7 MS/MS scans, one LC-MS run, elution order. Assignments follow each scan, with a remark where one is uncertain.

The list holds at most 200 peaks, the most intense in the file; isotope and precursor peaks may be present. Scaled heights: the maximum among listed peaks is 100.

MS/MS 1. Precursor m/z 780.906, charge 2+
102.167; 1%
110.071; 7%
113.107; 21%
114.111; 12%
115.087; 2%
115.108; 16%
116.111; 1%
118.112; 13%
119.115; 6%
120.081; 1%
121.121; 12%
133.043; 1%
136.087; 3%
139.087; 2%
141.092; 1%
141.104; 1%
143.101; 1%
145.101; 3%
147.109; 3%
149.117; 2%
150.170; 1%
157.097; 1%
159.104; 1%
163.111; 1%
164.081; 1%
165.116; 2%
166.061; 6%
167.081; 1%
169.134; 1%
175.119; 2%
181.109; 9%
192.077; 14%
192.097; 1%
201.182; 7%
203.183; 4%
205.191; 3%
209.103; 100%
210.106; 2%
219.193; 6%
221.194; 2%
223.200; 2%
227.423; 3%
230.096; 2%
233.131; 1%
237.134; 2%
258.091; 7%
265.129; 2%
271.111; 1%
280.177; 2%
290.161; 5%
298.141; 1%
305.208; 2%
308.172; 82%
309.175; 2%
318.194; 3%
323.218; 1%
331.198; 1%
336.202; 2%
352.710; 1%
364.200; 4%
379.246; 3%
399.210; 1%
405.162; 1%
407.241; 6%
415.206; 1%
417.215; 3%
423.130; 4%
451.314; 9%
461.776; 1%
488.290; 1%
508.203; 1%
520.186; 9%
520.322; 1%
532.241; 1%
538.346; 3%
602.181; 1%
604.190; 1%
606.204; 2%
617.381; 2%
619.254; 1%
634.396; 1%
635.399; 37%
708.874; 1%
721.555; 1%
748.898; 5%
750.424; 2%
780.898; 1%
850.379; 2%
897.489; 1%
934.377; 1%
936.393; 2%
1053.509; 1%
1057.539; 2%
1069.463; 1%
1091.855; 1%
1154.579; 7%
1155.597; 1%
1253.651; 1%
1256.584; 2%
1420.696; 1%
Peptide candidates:
* AHVVPC(cam)FDPSK(itraq8) [very strong, 99%]
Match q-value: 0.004 | Precursor neutral mass: 1559.797 Da
Ion assignments:
* 451.314 = y1
* 538.346 = y2
* 635.399 = y3
* 750.424 = y4
* 897.489 = y5
* 1057.539 = y6
* 1154.579 = y7
* 1253.651 = y8
* 209.103 = b2
* 308.172 = b3
* 407.241 = b4
* 617.381 = y3-H2O
* 290.161 = b3-H2O
* 181.109 = a2
* 280.177 = a3
* 379.246 = a4
* 230.096 = internal PC(cam)-CO
* 237.134 = internal HV
* 258.091 = internal PC(cam)
* 336.202 = internal HVV
* 423.130 = internal C(cam)FD
* 520.186 = internal PC(cam)FD
* 110.071 = imm. H
* 133.043 = imm. C(cam)
* 113.107 = reporter ion
* 114.111 = reporter ion
* 115.108 = reporter ion
* 116.111 = reporter ion
* 118.112 = reporter ion
* 119.115 = reporter ion
* 121.121 = reporter ion
* 210.106 = b2 M+1
* 309.175 = b3 M+1

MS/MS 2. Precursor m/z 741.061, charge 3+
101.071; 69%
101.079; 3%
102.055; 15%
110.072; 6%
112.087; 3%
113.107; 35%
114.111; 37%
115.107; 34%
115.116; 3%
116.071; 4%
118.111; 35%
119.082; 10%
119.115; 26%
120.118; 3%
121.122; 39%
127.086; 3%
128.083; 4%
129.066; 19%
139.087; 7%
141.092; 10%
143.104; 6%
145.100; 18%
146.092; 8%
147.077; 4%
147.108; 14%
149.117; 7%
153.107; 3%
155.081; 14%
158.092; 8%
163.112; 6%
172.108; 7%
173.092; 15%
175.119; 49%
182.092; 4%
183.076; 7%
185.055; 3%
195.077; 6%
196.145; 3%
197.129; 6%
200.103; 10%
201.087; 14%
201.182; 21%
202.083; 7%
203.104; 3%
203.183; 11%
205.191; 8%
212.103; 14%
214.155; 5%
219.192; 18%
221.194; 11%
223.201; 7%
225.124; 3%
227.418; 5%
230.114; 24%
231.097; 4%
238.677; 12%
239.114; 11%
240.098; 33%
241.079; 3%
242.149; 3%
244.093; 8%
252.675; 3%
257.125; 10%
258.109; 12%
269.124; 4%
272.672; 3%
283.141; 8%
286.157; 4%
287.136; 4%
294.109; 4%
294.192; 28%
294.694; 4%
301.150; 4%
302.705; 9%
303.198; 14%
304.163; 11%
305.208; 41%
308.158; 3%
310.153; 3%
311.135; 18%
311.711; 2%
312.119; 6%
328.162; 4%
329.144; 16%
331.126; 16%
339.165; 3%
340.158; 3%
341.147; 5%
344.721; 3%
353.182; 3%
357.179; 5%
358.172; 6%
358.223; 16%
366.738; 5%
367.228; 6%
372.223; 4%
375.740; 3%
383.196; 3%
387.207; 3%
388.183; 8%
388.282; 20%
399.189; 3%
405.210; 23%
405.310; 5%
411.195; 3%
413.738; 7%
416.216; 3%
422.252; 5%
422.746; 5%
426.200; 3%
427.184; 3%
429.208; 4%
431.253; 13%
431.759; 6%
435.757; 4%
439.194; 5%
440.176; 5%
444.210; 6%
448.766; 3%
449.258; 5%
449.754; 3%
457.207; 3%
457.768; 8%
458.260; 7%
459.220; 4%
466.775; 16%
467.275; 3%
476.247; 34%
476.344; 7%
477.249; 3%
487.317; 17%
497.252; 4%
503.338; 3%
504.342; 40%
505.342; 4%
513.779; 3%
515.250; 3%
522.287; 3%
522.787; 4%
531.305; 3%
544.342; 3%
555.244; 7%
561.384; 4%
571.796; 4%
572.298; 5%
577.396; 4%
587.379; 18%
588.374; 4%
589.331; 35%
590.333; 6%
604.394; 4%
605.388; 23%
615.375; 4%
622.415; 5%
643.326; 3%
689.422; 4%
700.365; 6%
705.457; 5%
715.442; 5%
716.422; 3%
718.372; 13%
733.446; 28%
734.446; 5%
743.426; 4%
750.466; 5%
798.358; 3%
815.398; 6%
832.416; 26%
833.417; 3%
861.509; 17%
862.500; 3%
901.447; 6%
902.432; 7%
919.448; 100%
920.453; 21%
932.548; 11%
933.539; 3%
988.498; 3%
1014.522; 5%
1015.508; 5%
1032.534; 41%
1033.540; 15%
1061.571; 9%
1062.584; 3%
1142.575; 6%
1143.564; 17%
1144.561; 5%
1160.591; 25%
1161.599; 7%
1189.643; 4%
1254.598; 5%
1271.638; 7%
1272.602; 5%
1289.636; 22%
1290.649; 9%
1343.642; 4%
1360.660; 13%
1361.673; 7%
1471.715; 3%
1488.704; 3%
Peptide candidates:
* K(itraq8)ATQQAEQLSNELATER [moderate, 70%]
* (itraq8)-KATQQAEQLSNELATER [very weak, 25%]
Protein match: Myosin-11 (MYH11, A0A452E5B5) | Precursor neutral mass: 2220.161 Da
Ion assignments, taking the likeliest candidate:
* 175.119 = y1
* 304.163 = y2
* 405.210 = y3
* 476.247 = y4
* 589.331 = y5
* 718.372 = y6
* 832.416 = y7
* 919.448 = y8
* 1032.534 = y9
* 1160.591 = y10
* 1289.636 = y11
* 1360.660 = y12
* 504.342 = b2
* 252.675 = b2 2+
* 605.388 = b3
* 303.198 = b3 2+
* 733.446 = b4
* 367.228 = b4 2+
* 861.509 = b5
* 431.253 = b5 2+
* 932.548 = b6
* 466.775 = b6 2+
* 531.305 = b7 2+
* 1189.643 = b8
* 158.092 = y1-NH3
* 287.136 = y2-NH3
* 388.183 = y3-NH3
* 459.220 = y4-NH3
* 230.114 = y4-NH3 2+
* 572.298 = y5-NH3
* 700.365 = y6-H2O
* 815.398 = y7-NH3
* 901.447 = y8-H2O
* 902.432 = y8-NH3
* 1014.522 = y9-H2O
* 1015.508 = y9-NH3
* 1142.575 = y10-H2O
* 1143.564 = y10-NH3
* 571.796 = y10-H2O 2+
* 1271.638 = y11-H2O
* 1272.602 = y11-NH3
* 1343.642 = y12-NH3
* 1471.715 = y13-NH3
* 487.317 = b2-NH3
* 587.379 = b3-H2O
* 588.374 = b3-NH3
* 294.192 = b3-H2O 2+
* 715.442 = b4-H2O
* 716.422 = b4-NH3
* 358.223 = b4-H2O 2+
* 422.252 = b5-H2O 2+
* 422.746 = b5-NH3 2+
* 457.768 = b6-H2O 2+
* 458.260 = b6-NH3 2+
* 522.287 = b7-H2O 2+
* 522.787 = b7-NH3 2+
* 405.310 = a1
* 476.344 = a2
* 577.396 = a3
* 705.457 = a4
* 155.081 = internal AT-H2O
* 172.108 = internal QA-CO
* 173.092 = internal AT
* 183.076 = internal AE-H2O
* 200.103 = internal QA
* 201.087 = internal AE
* 202.083 = internal SN
* 203.104 = internal TE-CO
* 214.155 = internal QL-CO
* 231.097 = internal TE
* 240.098 = internal EQ-H2O
* 242.149 = internal QL
* 244.093 = internal NE
* 257.125 = internal QQ
* 258.109 = internal EQ
* 283.141 = internal ATQ-H2O
* 301.150 = internal ATQ
* 311.135 = internal QAE-H2O
* 328.162 = internal QQA
* 329.144 = internal QAE
* 331.126 = internal SNE
* 339.165 = internal NEL-H2O
* 357.179 = internal NEL
* 358.172 = internal TQQ
* 429.208 = internal ATQQ
* 444.210 = internal LSNE
* 457.207 = internal QQAE
* 101.071 = imm. Q
* 102.055 = imm. E
* 112.087 = imm. R-NH3
* 113.107 = reporter ion
* 114.111 = reporter ion
* 115.107 = reporter ion
* 115.116 = reporter ion
* 118.111 = reporter ion
* 119.115 = reporter ion
* 120.118 = reporter ion
* 121.122 = reporter ion
* 294.694 = b3-H2O 2+ M+1
* 431.759 = b5 2+ M+1
* 467.275 = b6 2+ M+1
* 477.249 = y4 M+1
* 505.342 = b2 M+1
* 590.333 = y5 M+1
* 734.446 = b4 M+1
* 833.417 = y7 M+1
* 920.453 = y8 M+1
* 1033.540 = y9 M+1
* 1144.561 = y10-NH3 M+1
* 1161.599 = y10 M+1
* 1290.649 = y11 M+1
* 1361.673 = y12 M+1

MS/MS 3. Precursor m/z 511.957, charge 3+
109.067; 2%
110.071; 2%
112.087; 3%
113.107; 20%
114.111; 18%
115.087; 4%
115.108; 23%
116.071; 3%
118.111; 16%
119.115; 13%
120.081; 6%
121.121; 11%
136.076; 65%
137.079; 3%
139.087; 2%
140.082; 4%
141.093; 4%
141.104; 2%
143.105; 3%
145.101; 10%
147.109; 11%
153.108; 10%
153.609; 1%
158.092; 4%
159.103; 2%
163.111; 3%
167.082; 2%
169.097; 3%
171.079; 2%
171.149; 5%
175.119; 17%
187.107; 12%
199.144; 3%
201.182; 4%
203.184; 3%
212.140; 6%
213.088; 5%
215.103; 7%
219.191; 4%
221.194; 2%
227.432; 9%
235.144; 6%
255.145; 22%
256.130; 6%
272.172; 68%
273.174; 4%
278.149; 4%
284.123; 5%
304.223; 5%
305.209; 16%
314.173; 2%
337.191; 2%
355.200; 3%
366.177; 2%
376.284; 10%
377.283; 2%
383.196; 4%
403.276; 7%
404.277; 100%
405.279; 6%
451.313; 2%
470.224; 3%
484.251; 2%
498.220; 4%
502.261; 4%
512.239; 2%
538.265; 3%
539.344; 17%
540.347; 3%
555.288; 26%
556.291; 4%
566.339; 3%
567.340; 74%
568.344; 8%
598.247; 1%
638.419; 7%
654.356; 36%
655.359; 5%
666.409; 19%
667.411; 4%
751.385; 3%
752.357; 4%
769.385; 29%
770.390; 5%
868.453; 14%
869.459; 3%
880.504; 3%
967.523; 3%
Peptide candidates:
* (itraq8)-VYVVDVATE(-h2o)PR [moderate, 75%]
* (itraq8)-VYVVDVAT(-h2o)EPR [very weak, 15%]
Precursor neutral mass: 1532.849 Da
Ion assignments, taking the likeliest candidate:
* 175.119 = y1
* 272.172 = y2
* 484.251 = y4
* 555.288 = y5
* 278.149 = y5 2+
* 654.356 = y6
* 769.385 = y7
* 868.453 = y8
* 967.523 = y9
* 404.277 = b1
* 567.340 = b2
* 666.409 = b3
* 880.504 = b5
* 158.092 = y1-NH3
* 255.145 = y2-NH3
* 366.177 = y3-NH3
* 538.265 = y5-NH3
* 751.385 = y7-H2O
* 752.357 = y7-NH3
* 376.284 = a1
* 539.344 = a2
* 638.419 = a3
* 171.149 = internal VV-CO
* 187.107 = internal VD-CO
* 199.144 = internal VV
* 213.088 = internal TE(-h2o)
* 215.103 = internal VD
* 284.123 = internal ATE(-h2o)
* 314.173 = internal VVD
* 112.087 = imm. R-NH3
* 136.076 = imm. Y
* 113.107 = reporter ion
* 114.111 = reporter ion
* 115.108 = reporter ion
* 118.111 = reporter ion
* 119.115 = reporter ion
* 121.121 = reporter ion
* 137.079 = imm. Y M+1
* 273.174 = y2 M+1
* 377.283 = a1 M+1
* 405.279 = b1 M+1
* 540.347 = a2 M+1
* 556.291 = y5 M+1
* 568.344 = b2 M+1
* 655.359 = y6 M+1
* 667.411 = b3 M+1
* 770.390 = y7 M+1
* 869.459 = y8 M+1

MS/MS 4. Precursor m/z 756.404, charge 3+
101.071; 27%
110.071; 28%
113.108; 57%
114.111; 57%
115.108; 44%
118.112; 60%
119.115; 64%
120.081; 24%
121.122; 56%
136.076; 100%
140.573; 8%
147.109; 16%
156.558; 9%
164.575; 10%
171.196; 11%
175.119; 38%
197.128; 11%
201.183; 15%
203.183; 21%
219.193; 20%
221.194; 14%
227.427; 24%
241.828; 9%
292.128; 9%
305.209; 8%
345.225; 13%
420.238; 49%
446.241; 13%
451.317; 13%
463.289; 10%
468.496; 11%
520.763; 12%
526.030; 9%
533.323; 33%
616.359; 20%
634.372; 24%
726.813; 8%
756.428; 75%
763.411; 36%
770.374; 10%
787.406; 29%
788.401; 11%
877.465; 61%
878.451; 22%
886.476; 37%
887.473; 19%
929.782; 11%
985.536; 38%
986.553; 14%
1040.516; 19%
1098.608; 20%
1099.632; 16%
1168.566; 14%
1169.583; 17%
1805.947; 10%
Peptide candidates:
* (itraq8)-DLTENYQIVVNNLAAER isolated at M+1 [very strong, 99%]
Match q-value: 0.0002 | Precursor neutral mass: 2266.190 Da (M+1 peak)
Ion assignments:
* 175.119 = y1
* 446.241 = y4
* 787.406 = y7
* 886.476 = y8
* 985.536 = y9
* 1098.608 = y10
* 420.238 = b1
* 533.323 = b2
* 634.372 = b3
* 763.411 = b4
* 877.465 = b5
* 1040.516 = b6
* 1168.566 = b7
* 770.374 = y7-NH3
* 616.359 = b3-H2O
* 292.128 = internal YQ
* 101.071 = imm. Q
* 136.076 = imm. Y
* 113.108 = reporter ion
* 114.111 = reporter ion
* 115.108 = reporter ion
* 118.112 = reporter ion
* 119.115 = reporter ion
* 121.122 = reporter ion
* 887.473 = y8 M+1

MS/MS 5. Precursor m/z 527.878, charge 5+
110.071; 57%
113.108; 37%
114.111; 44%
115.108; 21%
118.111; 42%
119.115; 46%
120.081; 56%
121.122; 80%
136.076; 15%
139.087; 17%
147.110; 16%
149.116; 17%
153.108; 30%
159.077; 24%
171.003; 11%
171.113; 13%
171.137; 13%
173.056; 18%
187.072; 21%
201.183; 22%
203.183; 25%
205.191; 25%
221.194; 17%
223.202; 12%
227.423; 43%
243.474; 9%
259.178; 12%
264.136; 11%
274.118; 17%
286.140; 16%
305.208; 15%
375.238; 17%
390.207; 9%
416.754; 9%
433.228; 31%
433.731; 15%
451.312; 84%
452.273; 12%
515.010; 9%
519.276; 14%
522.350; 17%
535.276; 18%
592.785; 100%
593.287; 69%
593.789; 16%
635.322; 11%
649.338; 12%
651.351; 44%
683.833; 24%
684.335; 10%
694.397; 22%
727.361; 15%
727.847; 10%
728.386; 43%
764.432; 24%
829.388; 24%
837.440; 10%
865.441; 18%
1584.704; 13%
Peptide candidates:
* (itraq8)-FFEHFGDLSSADAVLGN(deam)AK(itraq8) isolated at M+1 [strong, 90%]
Protein match: Hemoglobin subunit beta-C (HBBC, P02078) | Precursor neutral mass: 2634.354 Da (M+1 peak)
Ion assignments:
* 451.312 = y1
* 522.350 = y2
* 694.397 = y4
* 452.273 = b1
* 728.386 = b3
* 865.441 = b4
* 433.228 = b4 2+
* 535.276 = b6 2+
* 592.785 = b7 2+
* 649.338 = b8 2+
* 829.388 = b12 2+
* 683.833 = b9-H2O 2+
* 727.361 = b10-H2O 2+
* 159.077 = internal SA
* 171.113 = internal AV
* 173.056 = internal GD
* 187.072 = internal AD
* 286.140 = internal GDL
* 110.071 = imm. H
* 305.208 = whole tag
* 113.108 = reporter ion
* 114.111 = reporter ion
* 115.108 = reporter ion
* 118.111 = reporter ion
* 119.115 = reporter ion
* 121.122 = reporter ion
* 433.731 = b4 2+ M+1
* 593.287 = b7 2+ M+1
* 593.789 = b7 2+ M+2
* 684.335 = b9-H2O 2+ M+1

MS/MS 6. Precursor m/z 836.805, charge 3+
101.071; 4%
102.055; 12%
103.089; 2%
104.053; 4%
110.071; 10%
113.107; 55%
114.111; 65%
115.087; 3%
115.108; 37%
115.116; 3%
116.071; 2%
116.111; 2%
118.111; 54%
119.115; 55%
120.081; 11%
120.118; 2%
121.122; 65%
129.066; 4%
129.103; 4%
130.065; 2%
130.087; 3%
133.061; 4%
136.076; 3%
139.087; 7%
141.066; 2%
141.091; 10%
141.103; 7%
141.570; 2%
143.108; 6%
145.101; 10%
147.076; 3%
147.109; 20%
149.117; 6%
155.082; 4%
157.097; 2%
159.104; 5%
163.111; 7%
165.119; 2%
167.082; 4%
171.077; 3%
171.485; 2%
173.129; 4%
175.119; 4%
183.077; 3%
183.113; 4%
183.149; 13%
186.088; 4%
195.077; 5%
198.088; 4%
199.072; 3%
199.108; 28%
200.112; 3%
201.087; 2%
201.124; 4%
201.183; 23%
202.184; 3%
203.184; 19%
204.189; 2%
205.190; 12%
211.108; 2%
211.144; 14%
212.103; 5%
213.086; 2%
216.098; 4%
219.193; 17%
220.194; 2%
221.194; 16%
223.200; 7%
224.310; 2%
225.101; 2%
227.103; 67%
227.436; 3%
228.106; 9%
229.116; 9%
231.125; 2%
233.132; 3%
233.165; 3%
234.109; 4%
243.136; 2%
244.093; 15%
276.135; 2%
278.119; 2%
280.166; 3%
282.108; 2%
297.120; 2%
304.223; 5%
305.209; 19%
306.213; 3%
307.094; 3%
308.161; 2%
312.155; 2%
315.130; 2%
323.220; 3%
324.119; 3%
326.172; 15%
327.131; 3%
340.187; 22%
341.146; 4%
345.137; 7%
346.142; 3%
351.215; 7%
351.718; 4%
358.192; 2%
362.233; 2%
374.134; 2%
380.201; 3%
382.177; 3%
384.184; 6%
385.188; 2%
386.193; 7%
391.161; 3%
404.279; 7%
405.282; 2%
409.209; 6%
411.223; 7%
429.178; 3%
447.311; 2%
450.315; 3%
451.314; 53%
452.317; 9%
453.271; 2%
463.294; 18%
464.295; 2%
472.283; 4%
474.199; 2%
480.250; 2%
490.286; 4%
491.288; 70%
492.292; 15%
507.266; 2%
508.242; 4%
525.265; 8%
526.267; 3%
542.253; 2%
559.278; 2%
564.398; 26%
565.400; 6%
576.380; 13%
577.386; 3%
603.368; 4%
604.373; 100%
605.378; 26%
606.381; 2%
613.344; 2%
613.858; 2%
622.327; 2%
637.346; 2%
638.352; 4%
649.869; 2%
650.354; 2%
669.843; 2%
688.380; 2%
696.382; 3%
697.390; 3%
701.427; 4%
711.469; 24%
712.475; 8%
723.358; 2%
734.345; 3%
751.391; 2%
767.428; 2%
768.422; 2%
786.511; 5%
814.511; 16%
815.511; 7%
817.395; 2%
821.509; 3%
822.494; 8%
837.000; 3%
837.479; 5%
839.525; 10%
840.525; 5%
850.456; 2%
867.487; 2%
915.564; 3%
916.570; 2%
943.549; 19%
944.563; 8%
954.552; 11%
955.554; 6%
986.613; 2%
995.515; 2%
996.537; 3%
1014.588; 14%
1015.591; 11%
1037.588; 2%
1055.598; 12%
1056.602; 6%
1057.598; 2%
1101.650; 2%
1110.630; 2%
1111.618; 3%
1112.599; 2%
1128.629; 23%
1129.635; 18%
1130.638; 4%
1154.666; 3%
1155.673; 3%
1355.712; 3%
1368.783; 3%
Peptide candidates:
* (itraq8)-WLPLEANPEVTN(deam)QFLK(itraq8) [very strong, 99%]
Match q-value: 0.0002 | Protein match: Ubiquitin carboxyl-terminal hydrolase (UCHL3, A0A8C2QTW9) | Precursor neutral mass: 2507.393 Da
Ion assignments:
* 451.314 = y1
* 564.398 = y2
* 711.469 = y3
* 839.525 = y4
* 954.552 = y5
* 1055.598 = y6
* 1154.666 = y7
* 491.288 = b1
* 604.373 = b2
* 701.427 = b3
* 814.511 = b4
* 943.549 = b5
* 1014.588 = b6
* 1128.629 = b7
* 821.509 = y4-H2O
* 822.494 = y4-NH3
* 1037.588 = y6-H2O
* 463.294 = a1
* 576.380 = a2
* 786.511 = a4
* 173.129 = internal VT-CO
* 183.077 = internal EA-H2O
* 183.113 = internal VT-H2O
* 183.149 = internal LP-CO
* 186.088 = internal AN
* 199.108 = internal PE-CO
* 201.087 = internal EA
* 201.124 = internal VT
* 211.108 = internal EV-H2O
* 211.144 = internal LP
* 212.103 = internal NP
* 216.098 = internal N(deam)Q-CO
* 227.103 = internal PE
* 229.116 = internal EV
* 244.093 = internal N(deam)Q
* 276.135 = internal QF
* 297.120 = internal EAN-H2O
* 315.130 = internal EAN
* 327.131 = internal TN(deam)Q-H2O
* 340.187 = internal PLE
* 341.146 = internal NPE
* 345.137 = internal TN(deam)Q
* 391.161 = internal N(deam)QF
* 411.223 = internal PLEA
* 453.271 = internal LPLE
* 525.265 = internal PLEAN
* 101.071 = imm. Q
* 102.055 = imm. E
* 305.209 = whole tag
* 113.107 = reporter ion
* 114.111 = reporter ion
* 115.108 = reporter ion
* 115.116 = reporter ion
* 116.111 = reporter ion
* 118.111 = reporter ion
* 119.115 = reporter ion
* 120.118 = reporter ion
* 121.122 = reporter ion
* 200.112 = internal PE-CO M+1
* 228.106 = internal PE M+1
* 306.213 = whole tag M+1
* 346.142 = internal TN(deam)Q M+1
* 452.317 = y1 M+1
* 464.295 = a1 M+1
* 492.292 = b1 M+1
* 526.267 = internal PLEAN M+1
* 565.400 = y2 M+1
* 577.386 = a2 M+1
* 605.378 = b2 M+1
* 606.381 = b2 M+2
* 712.475 = y3 M+1
* 815.511 = b4 M+1
* 840.525 = y4 M+1
* 955.554 = y5 M+1
* 1015.591 = b6 M+1
* 1056.602 = y6 M+1
* 1057.598 = y6 M+2
* 1129.635 = b7 M+1
* 1130.638 = b7 M+2
* 1155.673 = y7 M+1

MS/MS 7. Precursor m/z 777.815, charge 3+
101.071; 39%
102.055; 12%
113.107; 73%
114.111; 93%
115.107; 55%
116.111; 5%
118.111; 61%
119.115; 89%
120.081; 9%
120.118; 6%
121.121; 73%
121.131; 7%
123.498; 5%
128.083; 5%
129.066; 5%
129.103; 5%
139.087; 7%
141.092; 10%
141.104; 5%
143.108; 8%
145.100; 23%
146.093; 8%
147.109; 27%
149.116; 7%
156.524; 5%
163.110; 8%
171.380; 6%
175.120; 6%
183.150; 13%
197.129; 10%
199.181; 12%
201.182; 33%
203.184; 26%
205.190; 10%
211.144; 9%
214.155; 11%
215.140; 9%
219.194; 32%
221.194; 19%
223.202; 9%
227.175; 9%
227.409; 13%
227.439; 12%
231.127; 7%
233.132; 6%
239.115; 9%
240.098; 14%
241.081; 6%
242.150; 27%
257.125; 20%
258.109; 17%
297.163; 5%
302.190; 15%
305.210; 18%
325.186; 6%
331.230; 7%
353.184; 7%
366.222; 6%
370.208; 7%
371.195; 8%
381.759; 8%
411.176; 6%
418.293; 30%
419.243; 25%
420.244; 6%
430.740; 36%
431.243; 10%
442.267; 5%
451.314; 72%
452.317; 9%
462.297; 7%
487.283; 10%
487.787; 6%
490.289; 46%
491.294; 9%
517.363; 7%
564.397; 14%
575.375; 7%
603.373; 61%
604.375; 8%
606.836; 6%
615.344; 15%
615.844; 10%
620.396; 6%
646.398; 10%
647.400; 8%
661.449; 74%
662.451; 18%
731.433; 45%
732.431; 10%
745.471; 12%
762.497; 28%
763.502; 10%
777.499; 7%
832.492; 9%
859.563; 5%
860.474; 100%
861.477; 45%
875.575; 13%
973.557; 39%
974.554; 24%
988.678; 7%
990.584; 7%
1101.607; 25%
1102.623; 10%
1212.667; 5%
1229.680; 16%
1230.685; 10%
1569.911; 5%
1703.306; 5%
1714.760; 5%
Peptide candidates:
* (itraq8)-NALQELQQIIITPIK(itraq8) isolated at M+1 [very strong, 99%]
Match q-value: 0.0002 | Protein match: Sterile alpha motif domain containing 4B (SAMD4B, A0A452G9I9) | Precursor neutral mass: 2330.423 Da (M+1 peak)
Ion assignments:
* 451.314 = y1
* 564.397 = y2
* 661.449 = y3
* 331.230 = y3 2+
* 762.497 = y4
* 381.759 = y4 2+
* 875.575 = y5
* 988.678 = y6
* 490.289 = b2
* 603.373 = b3
* 731.433 = b4
* 860.474 = b5
* 973.557 = b6
* 1101.607 = b7
* 1229.680 = b8
* 745.471 = y4-NH3
* 462.297 = a2
* 575.375 = a3
* 183.150 = internal PI-CO
* 197.129 = internal IT-H2O
* 211.144 = internal PI
* 214.155 = internal LQ-CO
* 215.140 = internal IT
* 227.175 = internal II
* 240.098 = internal QE-H2O
* 242.150 = internal LQ
* 257.125 = internal QQ
* 258.109 = internal QE
* 370.208 = internal LQQ
* 101.071 = imm. Q
* 102.055 = imm. E
* 305.210 = whole tag
* 113.107 = reporter ion
* 114.111 = reporter ion
* 115.107 = reporter ion
* 116.111 = reporter ion
* 118.111 = reporter ion
* 119.115 = reporter ion
* 120.118 = reporter ion
* 121.121 = reporter ion
* 452.317 = y1 M+1
* 491.294 = b2 M+1
* 604.375 = b3 M+1
* 662.451 = y3 M+1
* 732.431 = b4 M+1
* 763.502 = y4 M+1
* 861.477 = b5 M+1
* 974.554 = b6 M+1
* 1230.685 = b8 M+1

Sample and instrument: The sample analysed here came from Capra hircus. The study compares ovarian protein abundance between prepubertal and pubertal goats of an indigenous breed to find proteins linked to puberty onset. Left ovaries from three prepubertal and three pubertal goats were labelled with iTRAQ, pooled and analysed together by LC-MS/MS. Sample details: strain: Anhui white goat; material: ovary; itraq mix: prepubertal and pubertal ovaries. Cleavage enzyme: trypsin. Acquisition instrument: Q Exactive HF.